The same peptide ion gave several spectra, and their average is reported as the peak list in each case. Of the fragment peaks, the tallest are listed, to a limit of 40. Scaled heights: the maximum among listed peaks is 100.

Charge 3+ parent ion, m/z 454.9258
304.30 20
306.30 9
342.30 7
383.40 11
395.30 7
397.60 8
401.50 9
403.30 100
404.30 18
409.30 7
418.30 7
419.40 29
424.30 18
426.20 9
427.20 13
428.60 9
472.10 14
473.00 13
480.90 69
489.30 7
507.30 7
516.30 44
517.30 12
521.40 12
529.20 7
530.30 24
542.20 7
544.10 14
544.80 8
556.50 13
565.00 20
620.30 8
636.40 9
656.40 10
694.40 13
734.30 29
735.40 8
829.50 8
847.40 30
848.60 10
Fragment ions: 304.30: y2, 403.30: y3, 516.30: y4, 529.20: y9²⁺, 565.00: y10²⁺, 306.30: b3, 419.40: b4, 734.30: b7, 847.40: b8, 424.30: b8²⁺, 480.90: b9²⁺, 530.30: b10²⁺, 829.50: b8-H2O, 404.30: y3 isotope, 517.30: y4 isotope, 735.40: b7 isotope, 848.60: b8 isotope
Possible sequences: {"AYALSIDLLVER": 0.99}
Modified residues: none
Molecular formula: C62H103N15O19
Organism: Escherichia coli
Residues the ladder does not order: A1-Y2, S5-D7, E11-R12

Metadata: Organism of origin: Escherichia coli. Fragmentation technique: CID. MS2 resolution: low (0.5 m/z tolerance).